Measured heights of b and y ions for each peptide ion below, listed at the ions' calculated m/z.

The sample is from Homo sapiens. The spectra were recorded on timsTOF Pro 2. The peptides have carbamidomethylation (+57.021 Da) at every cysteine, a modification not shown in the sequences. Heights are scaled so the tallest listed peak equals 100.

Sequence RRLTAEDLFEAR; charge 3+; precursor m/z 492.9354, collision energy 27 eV
(246.156,18) [y2]
(264.174,10) [b4 2+]
(299.693,19) [b5 2+]
(318.179,23) [y5 2+]
(364.214,26) [b6 2+]
(375.199,23) [y3]
(421.728,100) [b7 2+]
(426.294,10) [b3]
(478.270,37) [b8 2+]
(522.267,55) [y4]
(551.804,76) [b9 2+]
(598.378,3) [b5]
(616.325,55) [b10 2+]
(635.351,35) [y5]
(651.844,15) [b11 2+]
(660.849,9) [y11 2+]
(727.421,9) [b6]
(750.378,14) [y6]
(842.448,9) [b7]
(879.421,6) [y7]
(950.458,2) [y8]
(955.532,7) [b8]
(1051.505,10) [y9]
(1164.589,8) [y10]

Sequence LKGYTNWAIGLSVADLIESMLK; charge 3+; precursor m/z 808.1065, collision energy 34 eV
(391.237,51) [y3]
(478.269,47) [y4]
(559.810,100) [y10 2+]
(563.319,30) [b5]
(607.312,12) [y5]
(720.396,76) [y6]
(833.480,30) [y7]
(934.478,12) [b8]
(948.507,26) [y8]
(1019.544,29) [y9]
(1047.562,29) [b9]
(1104.584,12) [b10]
(1205.645,13) [y11]
(1217.668,51) [b11]
(1318.729,24) [y12]
(1589.832,11) [b15]

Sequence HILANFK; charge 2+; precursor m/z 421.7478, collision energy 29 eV
(251.150,100) [b2]
(294.181,78) [y2]
(364.234,78) [b3]
(408.224,55) [y3]
(435.271,92) [b4]
(479.261,81) [y4]
(549.314,53) [b5]
(592.345,50) [y5]
(696.383,15) [b6]
(705.429,24) [y6]

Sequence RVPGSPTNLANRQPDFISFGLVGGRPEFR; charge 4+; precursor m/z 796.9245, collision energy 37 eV
(256.177,77) [b2]
(322.187,63) [y2]
(405.217,80) [b8 2+]
(497.277,46) [b10 2+]
(497.283,48) [b5]
(548.283,57) [y4]
(632.349,58) [b12 2+]
(661.354,12) [y12 2+]
(696.379,91) [b13 2+]
(717.896,75) [y13 2+]
(791.430,40) [y14 2+]
(802.419,38) [b15 2+]
(897.470,41) [y16 2+]
(1078.056,100) [b20 2+]
(1134.598,62) [b21 2+]
(1234.669,15) [y11]

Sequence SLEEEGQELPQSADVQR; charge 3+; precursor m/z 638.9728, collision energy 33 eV
(330.166,70) [b3]
(402.246,65) [y3]
(450.730,68) [y8 2+]
(459.209,21) [b4]
(517.273,53) [y4]
(588.251,9) [b5]
(588.310,21) [y5]
(645.273,9) [b6]
(675.342,81) [y6]
(773.331,30) [b7]
(803.401,78) [y7]
(900.453,100) [y8]
(902.374,40) [b8]
(1013.537,26) [y9]
(1142.580,34) [y10]

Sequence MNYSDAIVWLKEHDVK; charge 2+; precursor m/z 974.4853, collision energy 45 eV
(361.208,91) [y3]
(409.154,46) [b3]
(496.186,43) [b4]
(498.267,63) [y4]
(611.213,63) [b5]
(627.310,15) [y5]
(682.250,32) [b6]
(755.405,65) [y6]
(795.334,100) [b7]
(868.489,18) [y7]
(1054.568,35) [y8]
(1153.636,63) [y9]
(1193.566,15) [b10]
(1266.720,46) [y10]
(1321.661,40) [b11]
(1337.758,18) [y11]

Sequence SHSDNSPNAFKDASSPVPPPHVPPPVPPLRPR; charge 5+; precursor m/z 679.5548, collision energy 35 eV
(319.708,48) [y5 2+]
(368.235,51) [y6 2+]
(427.157,20) [b4]
(466.295,38) [y8 2+]
(514.822,63) [y9 2+]
(563.348,100) [y10 2+]
(612.882,49) [y11 2+]
(628.232,20) [b6]
(638.410,31) [y5]
(650.781,47) [b12 2+]
(681.412,25) [y12 2+]
(729.938,49) [y13 2+]
(735.462,41) [y6]
(778.465,51) [y14 2+]
(826.991,45) [y15 2+]
(834.531,31) [y7]
(839.328,41) [b8]
(871.392,18) [b17 2+]
(910.365,75) [b9]
(919.919,56) [b18 2+]
(925.052,53) [y17 2+]
(931.584,8) [y8]
(968.445,53) [b19 2+]
(1028.636,11) [y9]
(1057.433,9) [b10]
(1125.689,20) [y10]
(1300.555,37) [b12]

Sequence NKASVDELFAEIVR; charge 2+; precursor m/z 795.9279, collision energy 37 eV
(243.145,54) [b2]
(274.187,56) [y2]
(314.182,65) [b3]
(387.271,36) [y3]
(401.214,17) [b4]
(500.283,76) [b5]
(516.314,59) [y4]
(587.351,32) [y5]
(615.310,13) [b6]
(734.420,13) [y6]
(744.352,18) [b7]
(847.504,68) [y7]
(976.546,100) [y8]
(1004.505,26) [b9]
(1091.573,73) [y9]
(1190.642,82) [y10]
(1277.674,91) [y11]
(1348.711,97) [y12]

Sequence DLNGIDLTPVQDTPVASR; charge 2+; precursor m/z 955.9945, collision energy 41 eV
(262.151,14) [y2]
(333.188,41) [y3]
(343.161,24) [b3]
(400.183,51) [b4]
(513.267,33) [b5]
(529.309,58) [y5]
(628.294,29) [b6]
(630.357,20) [y6]
(741.378,48) [b7]
(745.384,38) [y7]
(842.425,89) [b8]
(873.442,25) [y8]
(1038.547,11) [b10]
(1069.564,100) [y10]
(1170.611,30) [y11]
(1283.695,5) [y12]
(1382.680,6) [b13]
(1398.722,24) [y13]
(1479.733,5) [b14]
(1568.828,13) [y15]

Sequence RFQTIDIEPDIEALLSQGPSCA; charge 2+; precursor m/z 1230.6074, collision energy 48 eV
(434.170,70) [y4]
(491.192,100) [y5]
(619.250,17) [y6]
(646.367,88) [b5]
(706.282,36) [y7]
(761.394,33) [b6]
(819.367,24) [y8]
(874.478,44) [b7]
(1003.488,15) [y10]
(1003.521,35) [b8]
(1328.684,41) [b11]
(1457.694,67) [y14]
(1457.727,35) [b12]

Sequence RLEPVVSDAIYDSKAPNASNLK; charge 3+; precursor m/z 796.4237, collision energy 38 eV
(260.197,39) [y2]
(347.716,100) [b6 2+]
(374.240,31) [y3]
(399.235,46) [b3]
(407.725,61) [y8 2+]
(448.745,45) [b8 2+]
(461.272,29) [y4]
(471.772,78) [y9 2+]
(484.264,99) [b9 2+]
(515.288,60) [y10 2+]
(532.309,39) [y5]
(595.356,66) [b5]
(622.338,36) [b11 2+]
(646.352,65) [y6]
(654.333,47) [y12 2+]
(694.425,12) [b6]
(723.367,53) [b13 2+]
(743.405,53) [y7]
(746.394,34) [y14 2+]
(814.442,59) [y8]
(822.933,13) [b15 2+]
(896.484,46) [b8]
(942.537,94) [y9]
(967.521,29) [b9]
(1029.569,12) [y10]
(1064.537,13) [b20 2+]
(1080.605,42) [b10]
(1144.596,65) [y11]
(1243.668,54) [b11]
(1307.659,13) [y12]
(1358.695,57) [b12]
(1445.727,45) [b13]

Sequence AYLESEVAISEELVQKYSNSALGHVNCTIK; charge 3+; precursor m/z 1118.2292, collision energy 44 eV
(348.192,57) [b3]
(361.245,47) [y3]
(464.737,78) [y8 2+]
(635.318,33) [y5]
(734.387,20) [y6]
(792.377,33) [b7]
(863.415,76) [b8]
(928.467,100) [y8]
(976.499,64) [b9]
(1041.551,51) [y9]
(1121.050,37) [b20 2+]
(1145.578,86) [y20 2+]
(1189.094,58) [y21 2+]
(1245.636,20) [y22 2+]
(1281.155,89) [y23 2+]
(1330.689,82) [y24 2+]
(1395.211,57) [y25 2+]
(1438.727,36) [y26 2+]
(1503.248,36) [y27 2+]
(1533.768,16) [b14]
(1559.790,17) [y28 2+]

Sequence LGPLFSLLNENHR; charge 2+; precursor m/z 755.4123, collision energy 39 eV
(268.166,65) [b3]
(312.178,40) [y2]
(381.250,45) [b4]
(426.221,8) [y3]
(528.318,25) [b5]
(555.263,24) [y4]
(615.350,63) [b6]
(669.306,100) [y5]
(728.434,38) [b7]
(782.390,44) [y6]
(895.474,32) [y7]
(982.506,35) [y8]
(1129.575,40) [y9]
(1242.659,8) [y10]
(1339.712,8) [y11]